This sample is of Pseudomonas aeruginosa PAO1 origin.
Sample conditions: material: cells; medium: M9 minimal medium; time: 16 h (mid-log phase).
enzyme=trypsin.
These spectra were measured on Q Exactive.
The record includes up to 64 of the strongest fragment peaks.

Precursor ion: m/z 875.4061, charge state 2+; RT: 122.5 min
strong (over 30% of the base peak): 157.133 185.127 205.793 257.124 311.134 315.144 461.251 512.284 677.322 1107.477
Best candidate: AIQQAMEETATDWQK (prob. 90%)
Chemical formula: C74H116N20O27S
Monoisotopic mass: 1748.8039 Da
Intensity explained: 85%
Backbone bonds with an ion: 5 of 14
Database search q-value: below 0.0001
Taxon: Pseudomonas aeruginosa
Order not shown by the fragments: A1-I2, Q3-A5, E7-A10, T11-D12, W13-K15
Annotated peaks:
b2: 185.127
y5: 677.322
y9: 1107.477
a2: 157.133
y3: 461.251
internal-WQ: 315.144
b5: 512.284
internal-QQ: 257.124